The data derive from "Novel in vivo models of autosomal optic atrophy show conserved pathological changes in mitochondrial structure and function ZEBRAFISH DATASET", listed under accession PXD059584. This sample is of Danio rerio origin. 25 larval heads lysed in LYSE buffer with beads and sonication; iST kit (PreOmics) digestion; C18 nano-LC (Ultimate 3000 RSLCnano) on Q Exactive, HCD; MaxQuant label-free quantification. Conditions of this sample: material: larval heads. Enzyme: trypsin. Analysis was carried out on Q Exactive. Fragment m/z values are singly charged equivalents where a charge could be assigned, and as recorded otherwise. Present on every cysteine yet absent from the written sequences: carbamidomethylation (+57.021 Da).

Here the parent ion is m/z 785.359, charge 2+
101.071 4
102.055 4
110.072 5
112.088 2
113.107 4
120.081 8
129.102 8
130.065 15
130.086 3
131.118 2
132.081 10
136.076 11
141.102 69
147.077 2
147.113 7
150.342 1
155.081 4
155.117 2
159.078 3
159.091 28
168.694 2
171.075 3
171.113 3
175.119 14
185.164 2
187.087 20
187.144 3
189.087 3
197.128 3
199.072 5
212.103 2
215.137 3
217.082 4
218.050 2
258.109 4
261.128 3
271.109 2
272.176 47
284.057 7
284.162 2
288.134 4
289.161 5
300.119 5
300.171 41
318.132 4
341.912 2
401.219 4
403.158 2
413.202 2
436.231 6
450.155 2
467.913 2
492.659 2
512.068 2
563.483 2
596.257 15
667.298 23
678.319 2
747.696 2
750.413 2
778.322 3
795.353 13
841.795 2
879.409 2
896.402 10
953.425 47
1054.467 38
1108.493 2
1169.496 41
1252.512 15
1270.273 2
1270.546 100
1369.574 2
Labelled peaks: 1270.546 y11+, 953.425 y8+, 272.176 a2+, 1169.496 y10+, 300.171 b2+, 1054.467 y9+, 159.091 imm W, 667.298 y5+, 596.257 y4+, 175.119 y1+, 795.353 y6+, 896.402 y7+, 120.081 imm F, 436.231 y3+, 289.161 y2+, 199.072 TD-H2O internal, 401.219 b3+, 101.071 imm Q, 217.082 TD internal, 288.134 WT internal, 189.087 TD-CO internal, 778.322 y6-NH3+, 403.158 WTD internal
Candidate sequences:
* LWTDTGTQACFNR (99%)
Explained intensity: 64%
Species: Danio rerio
Residues whose order the peaks leave open: L1-W2